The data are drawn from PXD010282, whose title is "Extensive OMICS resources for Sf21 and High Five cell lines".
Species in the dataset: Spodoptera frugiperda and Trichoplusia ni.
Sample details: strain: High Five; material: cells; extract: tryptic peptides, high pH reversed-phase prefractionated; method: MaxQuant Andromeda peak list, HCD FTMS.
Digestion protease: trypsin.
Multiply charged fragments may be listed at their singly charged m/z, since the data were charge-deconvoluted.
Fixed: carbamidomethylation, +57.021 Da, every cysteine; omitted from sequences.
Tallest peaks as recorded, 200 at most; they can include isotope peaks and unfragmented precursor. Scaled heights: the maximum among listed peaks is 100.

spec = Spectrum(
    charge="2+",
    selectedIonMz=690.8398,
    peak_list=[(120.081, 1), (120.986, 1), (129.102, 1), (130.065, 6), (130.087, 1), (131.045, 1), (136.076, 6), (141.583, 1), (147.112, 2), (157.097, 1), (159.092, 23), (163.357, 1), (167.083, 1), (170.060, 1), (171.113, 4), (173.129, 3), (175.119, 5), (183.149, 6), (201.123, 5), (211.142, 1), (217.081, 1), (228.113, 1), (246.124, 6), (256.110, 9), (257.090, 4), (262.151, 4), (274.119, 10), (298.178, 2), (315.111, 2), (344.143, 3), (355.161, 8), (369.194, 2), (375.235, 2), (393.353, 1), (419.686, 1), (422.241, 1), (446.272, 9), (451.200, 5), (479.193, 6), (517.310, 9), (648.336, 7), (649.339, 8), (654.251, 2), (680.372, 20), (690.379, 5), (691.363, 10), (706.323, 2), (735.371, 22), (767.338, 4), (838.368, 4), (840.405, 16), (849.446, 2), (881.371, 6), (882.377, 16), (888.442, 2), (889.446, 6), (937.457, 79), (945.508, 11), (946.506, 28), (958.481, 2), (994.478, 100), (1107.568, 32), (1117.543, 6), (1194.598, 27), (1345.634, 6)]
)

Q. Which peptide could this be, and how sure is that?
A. WSLGPCYAALSR - 0.99

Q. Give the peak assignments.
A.
immonium Y 136.076
immonium W 159.092
int LG 171.113
int SL-CO 173.129
y1 175.119
int SL 201.123
a2 246.124
b2-H2O 256.110
y2 262.151
b2 274.119
int GPC 315.111
b3-H2O 369.194
y3 375.235
y4 446.272
y5 517.310
y6 680.372
y7 840.405
y8 937.457
y9 994.478
y10 1107.568
y11 1194.598